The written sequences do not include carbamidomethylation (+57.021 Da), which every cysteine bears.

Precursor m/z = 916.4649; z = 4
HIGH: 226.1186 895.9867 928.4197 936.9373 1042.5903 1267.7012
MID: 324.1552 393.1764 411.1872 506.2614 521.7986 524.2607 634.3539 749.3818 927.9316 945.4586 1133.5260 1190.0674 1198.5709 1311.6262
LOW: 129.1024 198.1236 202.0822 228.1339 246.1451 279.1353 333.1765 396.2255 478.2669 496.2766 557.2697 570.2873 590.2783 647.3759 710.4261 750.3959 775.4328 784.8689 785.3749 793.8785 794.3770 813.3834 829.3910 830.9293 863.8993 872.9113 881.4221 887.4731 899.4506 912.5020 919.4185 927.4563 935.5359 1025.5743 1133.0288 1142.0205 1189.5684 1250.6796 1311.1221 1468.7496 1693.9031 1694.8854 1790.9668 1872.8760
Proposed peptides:
  ANKQDQQDPKSSSATASQPPESLPQPGLQKSVSNL [90%]
Mods: none
Monoisotopic mass: 3661.8184 Da
Precursor error: +3.3 ppm
Share of listed intensity explained: 79%
Bonds covered: 15 of 34
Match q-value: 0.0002
Protein match: Protein PRRC2B (PRRC2B, Q5JSZ5)
Protein's organism: Homo sapiens
Order not shown by the fragments: A1-D5, P9-T15, P20-S22, P24-Q25, P26-L28, K30-V32, N34-L35
Fragment ions: 198.1236 int. QP-CO, 202.0822 int. SN, 226.1186 int. QP, 228.1339 y2-H2O+, 246.1451 y2+, 279.1353 b5++, 324.1552 int. PPE, 333.1765 y3+, 396.2255 int. QPGL, 411.1872 int. PPES, 521.7986 y10++, 557.2697 b5+, 634.3539 y12++, 647.3759 y6+, 775.4328 y7+, 784.8689 b15-H2O++, 785.3749 b15-H2O++ iso1, 793.8785 b15++, 794.3770 b15++ iso1, 813.3834 b7+, 829.3910 b16++, 863.8993 b17-H2O++, 872.9113 b17++, 887.4731 y17-NH3++, 895.9867 y17++, 927.9316 b18-H2O++, 928.4197 b8+, 936.9373 b18++, 1025.5743 y10-NH3+, 1042.5903 y10+, 1133.0288 b22-H2O++, 1133.5260 b22-NH3++, 1142.0205 b22++, 1189.5684 b23-H2O++, 1190.0674 b23-NH3++, 1198.5709 b23++, 1250.6796 y12-NH3+, 1267.7012 y12+, 1311.1221 b25++, 1311.6262 b25++ iso1, 1693.9031 y16+, 1790.9668 y17+, 1872.8760 b18+

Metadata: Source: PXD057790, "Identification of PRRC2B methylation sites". Taxon: Homo sapiens. Conditions of this sample: strain: HEK 293T; extract: chymotrypsin digest. Proteins were proteolysed with chymotrypsin. Fragmentation by HCD; spectra measured on Q Exactive.